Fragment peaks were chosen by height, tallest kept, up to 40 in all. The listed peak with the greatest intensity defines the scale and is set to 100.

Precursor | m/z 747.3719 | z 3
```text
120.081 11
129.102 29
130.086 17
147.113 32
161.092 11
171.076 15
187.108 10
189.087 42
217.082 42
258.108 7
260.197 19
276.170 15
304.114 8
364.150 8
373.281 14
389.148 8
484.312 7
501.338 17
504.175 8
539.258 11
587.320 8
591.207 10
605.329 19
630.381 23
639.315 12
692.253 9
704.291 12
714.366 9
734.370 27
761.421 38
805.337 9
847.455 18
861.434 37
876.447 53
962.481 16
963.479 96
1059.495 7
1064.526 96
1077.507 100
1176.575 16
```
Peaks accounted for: 147.113 -> y1+ +K, 260.197 -> y2+ +I, 373.281 -> y3+ +I, 501.338 -> y4+ +Q, 630.381 -> y5+ +E, 761.421 -> y6+ +M, 876.447 -> y7+ +N[+0.9840], 963.479 -> y8+ +S, 1064.526 -> y9+ +T, 217.082 -> b2+ +SE, 364.150 -> b3+ +F, 605.329 -> b5+ +KL, 734.370 -> b6+ +E, 847.455 -> b7+ +L, 962.481 -> b8+ +D, 1077.507 -> b9+ +D, 539.258 -> b9++, 1176.575 -> b10+ +V, 639.315 -> b11++ +T, 129.102 -> y1-H2O+, 130.086 -> y1-NH3+, 484.312 -> y4-NH3+, 587.320 -> b5-H2O+, 1059.495 -> b9-H2O+, 189.087 -> a2+, 258.108 -> internal-EQ, 276.170 -> internal-FK, 304.114 -> internal-TSN[+0.9840], 389.148 -> internal-MEQ, 504.175 -> internal-N[+0.9840]MEQ, 120.081 -> imm. F
Putative IDs:
1. SEFKLELDDVTSN[+0.9840]MEQIIK: confident, 99%
PTMs: deamidation on N13
Formula: C97H158N22O36S
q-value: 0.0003
Precursor neutral mass: 2239.094 Da
Order taken from the database: S1-E2, K4-L5

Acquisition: Taxonomy: Homo sapiens. Experimental condition: material: right atrium biopsy; clinical group: mitral valve regurgitation; fraction: 12. Peptides were produced with trypsin as the protease. MS/MS on Q Exactive, fragmentation by HCD.